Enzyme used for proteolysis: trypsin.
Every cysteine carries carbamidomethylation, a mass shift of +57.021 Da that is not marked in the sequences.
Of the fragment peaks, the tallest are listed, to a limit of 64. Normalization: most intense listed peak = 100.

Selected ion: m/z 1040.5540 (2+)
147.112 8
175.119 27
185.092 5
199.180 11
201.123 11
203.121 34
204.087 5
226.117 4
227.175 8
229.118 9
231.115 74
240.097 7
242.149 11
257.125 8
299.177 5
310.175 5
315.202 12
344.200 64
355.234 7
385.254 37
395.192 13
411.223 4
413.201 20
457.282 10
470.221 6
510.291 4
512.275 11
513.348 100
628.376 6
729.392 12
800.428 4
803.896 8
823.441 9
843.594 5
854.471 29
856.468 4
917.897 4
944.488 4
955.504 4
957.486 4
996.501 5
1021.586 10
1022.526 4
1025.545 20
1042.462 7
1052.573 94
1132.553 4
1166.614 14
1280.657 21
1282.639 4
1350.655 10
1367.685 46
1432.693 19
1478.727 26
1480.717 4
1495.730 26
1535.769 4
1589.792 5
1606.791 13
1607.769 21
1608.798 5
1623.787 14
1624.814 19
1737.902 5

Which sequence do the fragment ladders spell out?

Precursor (2+) at m/z 1040.5540: neutral mass 2079.093 Da.

Series: y; read from: C-terminus; start: water plus a proton (19.018):
y1 175.119: +156.101 = R
y3 385.254: +210.135 = a gap that may be L/I + P (this step gives no order)
y4 513.348: +128.094 = K
y5 628.376: +115.028 = D
y7 854.471: +226.095 = a gap that may be E + P (this step gives no order)
y8 955.504: +101.033 = T
y9 1052.573: +97.069 = P
y10 1166.614: +114.041 = N
y11 1280.657: +114.043 = N
y12 1367.685: +87.028 = S
y13 1495.730: +128.045 = Q
y14 1623.787: +128.057 = Q
From the last y ion to the whole peptide (MH+): 456.31 = an unread stretch

Starting from a proton (1.007), the b series reads from the N-terminus:
b2 231.115: +230.108 = a gap that may be E + T, or M + V (this step gives no order)
b3 344.200: +113.085 = L/I
b4 457.282: +113.082 = L/I
b 800.428: +343.146 = an unread stretch

Partial sequence: [gap 230.108]LLQQSNNPT[gap 226.095]DK[gap 210.135]R. Each L may be isoleucine.

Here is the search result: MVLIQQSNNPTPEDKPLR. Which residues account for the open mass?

230.108 Da is MV, whose residues add up to 230.109.
226.095 Da is PE, whose residues add up to 226.095.
210.135 Da is PL, whose residues add up to 210.137.
Calculated mass 2079.078 Da; observed 2079.093 Da.

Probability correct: 90%
Fragment matches: y1 (175.12) | int. LI-CO (199.18) | a2 (203.12) | int. LI (227.18) | b2 (231.12) | int. IQ (242.15) | int. QQ (257.13) | b3 (344.20) | int. LIQ (355.23) | y3 (385.25) | b4 (457.28) | int. PEDK (470.22) | y4 (513.35) | y5 (628.38) | b7 (800.43) | y14-NH3^2+ (803.90) | y7 (854.47) | b17-H2O^2+ (944.49) | y8 (955.50) | y9 (1052.57) | y10 (1166.61) | y11 (1280.66) | y12-NH3 (1350.66) | y12 (1367.69) | y13-NH3 (1478.73) | y13 (1495.73) | y14-NH3 (1606.79) | y14 (1623.79)